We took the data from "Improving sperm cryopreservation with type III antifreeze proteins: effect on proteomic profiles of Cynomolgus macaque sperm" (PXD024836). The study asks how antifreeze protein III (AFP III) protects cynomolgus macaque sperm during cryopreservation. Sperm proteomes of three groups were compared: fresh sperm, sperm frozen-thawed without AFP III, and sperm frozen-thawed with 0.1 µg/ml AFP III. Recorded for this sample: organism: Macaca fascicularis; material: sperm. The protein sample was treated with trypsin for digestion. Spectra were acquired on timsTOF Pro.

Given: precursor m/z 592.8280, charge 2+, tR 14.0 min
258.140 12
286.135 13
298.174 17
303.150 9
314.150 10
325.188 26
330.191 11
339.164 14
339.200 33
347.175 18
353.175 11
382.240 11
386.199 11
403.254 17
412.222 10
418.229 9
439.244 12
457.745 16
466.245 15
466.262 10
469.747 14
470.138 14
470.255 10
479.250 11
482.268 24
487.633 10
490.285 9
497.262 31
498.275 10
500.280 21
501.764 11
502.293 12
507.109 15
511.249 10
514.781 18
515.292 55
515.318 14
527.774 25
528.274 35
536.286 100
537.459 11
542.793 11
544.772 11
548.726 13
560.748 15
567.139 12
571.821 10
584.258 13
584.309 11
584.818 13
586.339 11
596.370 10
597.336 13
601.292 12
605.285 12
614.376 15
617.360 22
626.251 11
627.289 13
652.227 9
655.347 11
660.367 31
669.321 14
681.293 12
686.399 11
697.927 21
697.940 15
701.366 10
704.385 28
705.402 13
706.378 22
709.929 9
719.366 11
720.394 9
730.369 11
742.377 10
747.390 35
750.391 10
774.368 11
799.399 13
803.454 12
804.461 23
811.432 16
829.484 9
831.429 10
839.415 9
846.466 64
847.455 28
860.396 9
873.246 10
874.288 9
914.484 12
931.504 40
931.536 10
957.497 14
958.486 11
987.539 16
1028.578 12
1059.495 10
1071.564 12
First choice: LPQVSAK[Carbamyl]AAEK, 85%
Elemental formula: C51H89N15O17
Mass error: -12.3 ppm
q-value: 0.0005
Precursor neutral mass: 1183.641 Da
Ion assignments:
m/z 536.286: y10++
m/z 846.466: y8+
m/z 747.390: y7+
m/z 339.200: b3+
m/z 660.367: y6+
m/z 527.774: y10-NH3++
m/z 957.497: y9-NH3+
m/z 258.140: y2-H2O+
m/z 1071.564: y10+
m/z 730.369: y7-NH3+
m/z 479.250: y9-NH3++
m/z 584.309: precursor-NH3++
m/z 386.199: internal-QVSA
m/z 418.229: y4+